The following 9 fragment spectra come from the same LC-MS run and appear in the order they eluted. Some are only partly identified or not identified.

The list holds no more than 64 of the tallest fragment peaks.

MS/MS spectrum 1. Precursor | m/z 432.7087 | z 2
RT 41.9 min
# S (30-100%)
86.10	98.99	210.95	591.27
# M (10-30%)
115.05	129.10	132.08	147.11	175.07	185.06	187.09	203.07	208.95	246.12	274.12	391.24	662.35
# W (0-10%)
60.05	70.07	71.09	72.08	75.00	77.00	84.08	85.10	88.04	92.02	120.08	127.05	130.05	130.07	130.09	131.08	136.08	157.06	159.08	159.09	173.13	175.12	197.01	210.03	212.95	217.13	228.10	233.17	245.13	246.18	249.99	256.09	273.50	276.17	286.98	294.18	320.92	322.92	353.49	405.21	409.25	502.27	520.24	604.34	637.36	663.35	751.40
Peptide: DSAAEPFK
Est. probability: 60%
Could also be: none
Labelled peaks:
60.05 imm S
70.07 imm P
84.08 imm K-NH3
88.04 a1+
120.08 imm F
129.10 y1-H2O+
130.09 y1-NH3+
147.11 y1+
175.07 a2+
185.06 b2-H2O+
203.07 b2+
256.09 b3-H2O+
294.18 y2+
391.24 y3+
502.27 y4-H2O+
662.35 y6+

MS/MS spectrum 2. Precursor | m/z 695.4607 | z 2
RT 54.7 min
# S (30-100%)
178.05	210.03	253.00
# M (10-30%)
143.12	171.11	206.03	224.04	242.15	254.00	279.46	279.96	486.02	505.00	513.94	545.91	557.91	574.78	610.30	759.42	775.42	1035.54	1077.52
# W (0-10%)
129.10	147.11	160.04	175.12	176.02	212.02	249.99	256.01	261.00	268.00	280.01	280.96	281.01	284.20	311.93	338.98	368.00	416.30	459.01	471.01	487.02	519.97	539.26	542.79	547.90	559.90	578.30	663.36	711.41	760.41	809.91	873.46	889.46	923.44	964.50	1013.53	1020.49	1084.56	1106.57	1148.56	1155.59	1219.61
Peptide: no peptide assigned
Part of the spectrum fits: AVAAGMNPM[Oxidation]DLKR, charge 2, m/z 695.35; its peaks: b2+ 171.11, y1+ 175.12, b3+ 242.15, y3+ 416.30, y6+ 775.42, y7+ 889.46, y8+ 1020.49, y9+ 1077.52, y10+ 1148.56

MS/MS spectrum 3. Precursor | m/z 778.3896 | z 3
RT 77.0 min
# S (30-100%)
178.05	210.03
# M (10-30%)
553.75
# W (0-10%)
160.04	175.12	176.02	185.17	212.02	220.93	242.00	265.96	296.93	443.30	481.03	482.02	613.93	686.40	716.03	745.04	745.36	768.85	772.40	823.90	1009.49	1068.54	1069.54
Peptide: unassigned

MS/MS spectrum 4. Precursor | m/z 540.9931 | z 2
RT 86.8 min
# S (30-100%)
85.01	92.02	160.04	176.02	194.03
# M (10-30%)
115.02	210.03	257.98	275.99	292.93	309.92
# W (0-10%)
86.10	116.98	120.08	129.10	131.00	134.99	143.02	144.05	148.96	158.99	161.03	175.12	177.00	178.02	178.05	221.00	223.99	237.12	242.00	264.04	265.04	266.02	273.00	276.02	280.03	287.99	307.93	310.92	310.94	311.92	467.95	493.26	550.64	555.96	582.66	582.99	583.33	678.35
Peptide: no peptide assigned

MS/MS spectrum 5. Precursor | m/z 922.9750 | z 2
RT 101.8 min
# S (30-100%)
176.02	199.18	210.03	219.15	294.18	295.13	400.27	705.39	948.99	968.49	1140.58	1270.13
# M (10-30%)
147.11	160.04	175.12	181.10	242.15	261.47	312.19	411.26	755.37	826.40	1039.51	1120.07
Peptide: LQQEQGAAAAATPTIVFE
Est. probability: 90%
Could also be: none
Chemical formula: C81H129N21O28; Monoisotopic mass: 1843.9316 Da; Precursor error: +2.1 ppm; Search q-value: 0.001
Labelled peaks:
242.15 b2+
294.18 internal PTI-H2O
295.13 y2+
312.19 internal PTI
705.39 y6+
755.37 b7+
826.40 b8+
968.49 b10+
1039.51 b11+
1140.58 b12+

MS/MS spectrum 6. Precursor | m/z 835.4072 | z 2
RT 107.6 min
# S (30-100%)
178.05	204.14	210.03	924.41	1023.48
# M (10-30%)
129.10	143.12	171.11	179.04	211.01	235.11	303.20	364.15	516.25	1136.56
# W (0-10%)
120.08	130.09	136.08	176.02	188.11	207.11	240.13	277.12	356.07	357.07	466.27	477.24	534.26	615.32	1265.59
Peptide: GISFELVGDGNDYVGK
Est. probability: 98%
Could also be: none
Chemical formula: C74H112N18O26; Monoisotopic mass: 1668.7995 Da; Precursor error: +0.2 ppm; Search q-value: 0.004
Labelled peaks:
120.08 imm F
129.10 y1-H2O+
130.09 y1-NH3+
136.08 imm Y
143.12 a2+
171.11 b2+
204.14 y2+
207.11 internal SF-CO
235.11 internal SF
240.13 b3-H2O+
277.12 internal FE
303.20 y3+
364.15 internal SFE
466.27 y4+
477.24 internal ISFE
516.25 b5-H2O+
534.26 b5+
924.41 y9+
1023.48 y10+
1136.56 y11+

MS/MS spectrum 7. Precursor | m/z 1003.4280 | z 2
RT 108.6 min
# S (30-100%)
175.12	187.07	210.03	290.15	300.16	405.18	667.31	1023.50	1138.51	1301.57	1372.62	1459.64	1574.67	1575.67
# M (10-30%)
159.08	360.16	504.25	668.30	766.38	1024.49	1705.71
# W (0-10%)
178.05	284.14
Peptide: not identified
Part of the spectrum fits: DALMDSAYDEQVYVDDR, charge 2, m/z 1002.93; its peaks: y1+ 175.12, b2+ 187.07, y2+ 290.15, b3+ 300.16, y9+ 1138.51, y10+ 1301.57, y12+ 1459.64, y13+ 1574.67, y14+ 1705.71

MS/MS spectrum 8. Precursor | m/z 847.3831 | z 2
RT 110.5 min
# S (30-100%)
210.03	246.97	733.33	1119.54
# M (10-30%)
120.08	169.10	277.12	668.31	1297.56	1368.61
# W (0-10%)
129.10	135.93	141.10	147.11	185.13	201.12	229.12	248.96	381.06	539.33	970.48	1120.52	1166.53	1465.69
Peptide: VEPAMDDDFGIDLEK
Est. probability: 90%
Could also be: none
Chemical formula: C73H112N16O28S; Monoisotopic mass: 1692.7553 Da; Precursor error: -2.1 ppm; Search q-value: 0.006
Labelled peaks:
120.08 imm F
129.10 y1-H2O+
147.11 y1+
201.12 a2+
229.12 b2+
733.33 y13++
1166.53 y10+
1297.56 y11+
1368.61 y12+

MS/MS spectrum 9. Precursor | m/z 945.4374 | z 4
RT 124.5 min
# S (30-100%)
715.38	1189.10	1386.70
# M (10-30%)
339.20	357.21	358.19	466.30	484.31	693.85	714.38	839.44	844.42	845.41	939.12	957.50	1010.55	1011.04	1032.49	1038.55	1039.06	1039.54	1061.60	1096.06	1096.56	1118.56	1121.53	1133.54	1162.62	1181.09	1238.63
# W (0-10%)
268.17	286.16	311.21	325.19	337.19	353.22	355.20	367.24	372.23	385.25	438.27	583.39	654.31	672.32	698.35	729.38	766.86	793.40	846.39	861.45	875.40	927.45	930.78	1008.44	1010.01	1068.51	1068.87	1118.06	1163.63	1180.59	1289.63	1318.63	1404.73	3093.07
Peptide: unassigned

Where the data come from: For digestion, trypsin was used. Measurements were performed with Q Exactive as the instrument.